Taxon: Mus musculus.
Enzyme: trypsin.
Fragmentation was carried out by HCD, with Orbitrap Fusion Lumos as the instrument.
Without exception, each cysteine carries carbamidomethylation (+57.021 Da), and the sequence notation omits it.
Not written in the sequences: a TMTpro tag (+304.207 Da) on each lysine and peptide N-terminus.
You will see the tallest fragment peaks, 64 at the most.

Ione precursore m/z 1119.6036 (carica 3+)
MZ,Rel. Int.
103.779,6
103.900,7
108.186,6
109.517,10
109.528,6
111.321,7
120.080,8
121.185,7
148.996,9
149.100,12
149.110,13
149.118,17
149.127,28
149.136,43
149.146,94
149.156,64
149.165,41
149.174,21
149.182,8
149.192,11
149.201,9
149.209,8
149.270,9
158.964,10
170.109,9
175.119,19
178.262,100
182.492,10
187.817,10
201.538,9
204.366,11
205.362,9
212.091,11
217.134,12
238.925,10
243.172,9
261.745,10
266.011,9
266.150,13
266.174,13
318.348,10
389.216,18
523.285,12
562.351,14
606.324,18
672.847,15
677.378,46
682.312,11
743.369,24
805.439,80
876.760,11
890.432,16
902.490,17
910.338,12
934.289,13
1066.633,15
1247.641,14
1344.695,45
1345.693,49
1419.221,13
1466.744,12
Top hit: SGLDQPPTQSLSTPSVLPPFIFPAADVDR
Estimated probability: 90%
Not ruled out: n/a
Bond coverage: 10 of 28; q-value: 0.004
Assigned peaks:
F immonium: 120.080
y1: 175.119
y3: 389.216
b3: 562.351
y12^2: 672.847
b4: 677.378
y7: 743.369
b5: 805.439
y8: 890.432
b6: 902.490
y11: 1247.641
y12: 1344.695
y12 isotope: 1345.693